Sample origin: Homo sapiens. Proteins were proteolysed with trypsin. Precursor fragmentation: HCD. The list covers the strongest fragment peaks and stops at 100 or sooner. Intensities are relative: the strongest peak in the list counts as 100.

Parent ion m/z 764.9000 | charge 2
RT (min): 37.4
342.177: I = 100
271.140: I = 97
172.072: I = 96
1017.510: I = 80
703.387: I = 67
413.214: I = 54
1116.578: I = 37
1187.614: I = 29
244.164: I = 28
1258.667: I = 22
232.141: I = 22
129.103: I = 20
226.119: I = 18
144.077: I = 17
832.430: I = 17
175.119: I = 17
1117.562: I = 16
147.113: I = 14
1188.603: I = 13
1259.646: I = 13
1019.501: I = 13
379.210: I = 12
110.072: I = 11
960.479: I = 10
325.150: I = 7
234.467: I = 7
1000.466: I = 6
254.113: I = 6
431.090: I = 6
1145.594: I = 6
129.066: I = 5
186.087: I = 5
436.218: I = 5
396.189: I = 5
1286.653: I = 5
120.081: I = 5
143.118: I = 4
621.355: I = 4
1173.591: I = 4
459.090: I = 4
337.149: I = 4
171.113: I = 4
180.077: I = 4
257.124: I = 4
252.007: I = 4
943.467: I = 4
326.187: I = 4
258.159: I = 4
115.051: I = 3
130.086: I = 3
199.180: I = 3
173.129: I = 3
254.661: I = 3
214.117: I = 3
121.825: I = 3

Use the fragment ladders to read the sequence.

The precursor at m/z 764.9000, charge 2+, has a neutral mass of 1527.785 Da.

y series, read from the C-terminus, starting from water plus a proton (19.018):
y1 175.119: +156.101 = R
y2 232.141: +57.022 = G
y3 379.210: +147.069 = F
y 703.387: +324.177 = an unread stretch
y 832.430: +129.043 = E
y 960.479: +128.049 = Q
y 1017.510: +57.031 = G
y 1116.578: +99.068 = V
y 1187.614: +71.036 = A
Between the last y ion and the whole peptide (MH+): 341.18 = an unread stretch

b series, read from the N-terminus, beginning at a proton (1.007):
b 172.072: +171.065 = a gap, perhaps G + N
b 271.140: +99.068 = V
b 342.177: +71.037 = A
b 413.214: +71.037 = A

Together the steps give (171.065 Da)VAAVGQE(324.177 Da)FGR, with each open stretch written as its mass.

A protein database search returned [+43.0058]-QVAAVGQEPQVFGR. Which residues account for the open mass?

Gap 171.065 -> [+43.0058]-Q (171.064)
Gap 324.177 -> PQV (324.180)
The whole peptide comes to 1527.779 Da, against 1527.785 measured.

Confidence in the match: near certain
Peak assignments: [(175.119, "y1 +R"), (232.141, "y2 +G"), (379.210, "y3 +F"), (703.387, "y6 +PQV"), (832.430, "y7 +E"), (960.479, "y8 +Q"), (1017.510, "y9 +G"), (1116.578, "y10 +V"), (1187.614, "y11 +A"), (172.072, "b1 +[+43.0058]-Q"), (271.140, "b2 +V"), (342.177, "b3 +A"), (413.214, "b4 +A"), (943.467, "y8-NH3"), (254.113, "b2-NH3"), (325.150, "b3-NH3"), (396.189, "b4-NH3"), (144.077, "a1"), (143.118, "internal VA-CO"), (171.113, "internal VA"), (186.087, "internal GQ"), (226.119, "internal PQ"), (120.081, "F immonium")]